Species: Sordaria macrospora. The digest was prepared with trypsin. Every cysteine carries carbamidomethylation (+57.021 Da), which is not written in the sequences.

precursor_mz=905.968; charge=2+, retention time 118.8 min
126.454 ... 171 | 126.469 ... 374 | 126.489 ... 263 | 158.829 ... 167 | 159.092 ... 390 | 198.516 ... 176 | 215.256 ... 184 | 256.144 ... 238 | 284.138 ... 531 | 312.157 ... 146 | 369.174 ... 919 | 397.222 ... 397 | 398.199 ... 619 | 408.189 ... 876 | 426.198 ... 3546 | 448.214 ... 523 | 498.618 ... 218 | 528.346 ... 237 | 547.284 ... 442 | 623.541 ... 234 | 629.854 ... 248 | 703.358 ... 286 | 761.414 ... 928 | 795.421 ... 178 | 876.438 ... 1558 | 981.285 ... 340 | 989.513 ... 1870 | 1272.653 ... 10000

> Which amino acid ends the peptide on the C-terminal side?
Arginine, i.e. R.

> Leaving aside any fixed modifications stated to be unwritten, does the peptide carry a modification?
Yes. To be listed: cyclisation to pyroglutamate on the N-terminus.

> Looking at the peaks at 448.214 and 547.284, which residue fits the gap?
The separation is 99.070, consistent with valine (V) at residue mass 99.068.

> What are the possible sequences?
(-17.03)-QTVGGLPWLDTLVEGSR (0.99)

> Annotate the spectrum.
y4+ = 448.214; y5+ = 547.284; y7+ = 761.414; y8+ = 876.438; y9+ = 989.513; y11+ = 1272.653; b3+ = 312.157; b4+ = 369.174; b5+ = 426.198; b5-H2O+ = 408.189; internal PW-CO = 256.144; internal PW = 284.138; internal LPW = 397.222; immonium W = 159.092